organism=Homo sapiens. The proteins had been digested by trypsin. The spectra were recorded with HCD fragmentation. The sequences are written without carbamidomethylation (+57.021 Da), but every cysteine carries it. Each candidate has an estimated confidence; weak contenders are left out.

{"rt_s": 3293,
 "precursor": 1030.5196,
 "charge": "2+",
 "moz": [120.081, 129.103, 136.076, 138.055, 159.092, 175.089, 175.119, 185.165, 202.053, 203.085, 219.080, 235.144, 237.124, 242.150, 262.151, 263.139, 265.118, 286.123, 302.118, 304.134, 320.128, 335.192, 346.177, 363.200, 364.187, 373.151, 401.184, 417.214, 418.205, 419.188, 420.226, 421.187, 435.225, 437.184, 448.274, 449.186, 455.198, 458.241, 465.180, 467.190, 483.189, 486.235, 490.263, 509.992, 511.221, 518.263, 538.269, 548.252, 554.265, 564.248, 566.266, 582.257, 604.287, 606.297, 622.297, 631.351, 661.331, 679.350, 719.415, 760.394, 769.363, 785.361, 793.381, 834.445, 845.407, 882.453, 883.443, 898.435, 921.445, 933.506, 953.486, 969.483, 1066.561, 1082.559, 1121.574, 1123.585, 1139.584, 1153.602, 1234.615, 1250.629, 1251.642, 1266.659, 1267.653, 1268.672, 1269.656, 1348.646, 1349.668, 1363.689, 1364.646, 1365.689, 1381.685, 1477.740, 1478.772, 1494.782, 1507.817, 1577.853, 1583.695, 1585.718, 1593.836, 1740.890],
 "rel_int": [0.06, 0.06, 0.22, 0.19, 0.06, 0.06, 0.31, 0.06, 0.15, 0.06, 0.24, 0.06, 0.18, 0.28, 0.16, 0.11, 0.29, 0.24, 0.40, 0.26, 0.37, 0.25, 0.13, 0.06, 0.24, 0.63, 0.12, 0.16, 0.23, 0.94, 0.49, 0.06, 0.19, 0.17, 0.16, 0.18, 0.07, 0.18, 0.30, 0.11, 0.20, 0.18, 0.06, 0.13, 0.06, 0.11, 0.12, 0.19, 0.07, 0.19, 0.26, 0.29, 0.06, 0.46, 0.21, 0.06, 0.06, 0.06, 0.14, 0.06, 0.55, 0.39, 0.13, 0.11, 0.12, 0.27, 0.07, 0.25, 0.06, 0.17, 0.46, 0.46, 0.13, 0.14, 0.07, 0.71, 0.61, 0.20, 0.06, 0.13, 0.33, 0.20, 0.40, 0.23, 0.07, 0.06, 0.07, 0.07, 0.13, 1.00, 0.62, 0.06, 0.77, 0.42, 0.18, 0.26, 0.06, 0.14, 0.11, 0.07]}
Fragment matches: 175.119 is y1 +R; 262.151 is y2 +S; 363.200 is y3 +T; 420.226 is y4 +G; 606.297 is y5 +W; 769.363 is y6 +Y; 882.453 is y7 +L; 953.486 is y8 +A; 1066.561 is y9 +L; 1123.585 is y10 +G; 1251.642 is y11 +Q; 1365.689 is y12 +N; 1478.772 is y13 +I; 1577.853 is y14 +V; 1740.890 is y15 +Y; 219.080 is b2 +AM(ox); 320.128 is b3 +T; 483.189 is b4 +Y; 582.257 is b5 +V; 346.177 is y3-NH3; 1234.615 is y11-NH3; 1348.646 is y12-NH3; 302.118 is b3-H2O; 465.180 is b4-H2O; 518.263 is b5-CH4SO; 564.248 is b5-H2O; 455.198 is a4; 554.265 is a5; 242.150 is internal GLA; 364.187 is internal TYV; 490.263 is internal YVIN; 511.221 is internal M(ox)TYV; 136.076 is immonium Y; 159.092 is immonium W
Match: AM(ox)TYVINQGLALYWGTSR
Match confidence: 0.95
Alternative assignments: none close
Monoisotopic mass: 2059.0197 Da | Cleavages seen: 16 of 17 | Protein's organism: Homo sapiens | Neutral mass: 2059.025 Da